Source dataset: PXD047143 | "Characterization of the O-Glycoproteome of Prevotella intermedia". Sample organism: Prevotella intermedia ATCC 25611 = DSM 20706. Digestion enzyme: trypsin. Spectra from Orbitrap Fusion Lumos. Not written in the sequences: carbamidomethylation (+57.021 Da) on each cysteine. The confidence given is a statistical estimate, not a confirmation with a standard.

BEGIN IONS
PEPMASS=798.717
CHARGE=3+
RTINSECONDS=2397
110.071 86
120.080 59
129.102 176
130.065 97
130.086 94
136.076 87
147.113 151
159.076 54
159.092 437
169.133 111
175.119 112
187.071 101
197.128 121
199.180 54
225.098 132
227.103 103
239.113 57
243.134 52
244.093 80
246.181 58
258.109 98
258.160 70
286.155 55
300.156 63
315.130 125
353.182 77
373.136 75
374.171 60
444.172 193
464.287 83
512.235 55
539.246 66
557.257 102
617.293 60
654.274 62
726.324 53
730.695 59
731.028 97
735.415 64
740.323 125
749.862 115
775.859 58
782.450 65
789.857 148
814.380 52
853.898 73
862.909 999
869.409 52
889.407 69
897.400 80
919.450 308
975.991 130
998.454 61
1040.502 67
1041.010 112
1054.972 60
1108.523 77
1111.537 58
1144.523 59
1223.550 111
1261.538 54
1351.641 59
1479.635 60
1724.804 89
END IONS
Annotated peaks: 120.080: imm. F, 129.102: y1-H2O, 130.086: y1-NH3, 147.113: y1, 159.076: a2, 187.071: b2, 227.103: internal PE, 243.134: internal EL, 244.093: internal DQ, 246.181: y2, 258.109: internal QE, 315.130: b3, 373.136: internal DQE, 374.171: internal PEF, 444.172: b4, 464.287: y4, 539.246: b5-H2O, 557.257: b5, 617.293: internal PEFKD, 735.415: y6, 749.862: y12^2, 814.380: y13^2, 853.898: y14-H2O^2, 862.909: y14^2, 919.450: y15^2, 975.991: y16^2, 1108.523: y9, 1223.550: y10, 1351.641: y11, 1724.804: y14
Proposed sequence: ADQELLPEFKDEEDRDFAVK (high)
Modified residues: none
Explained intensity: 56%
Neutral mass: 2393.129 Da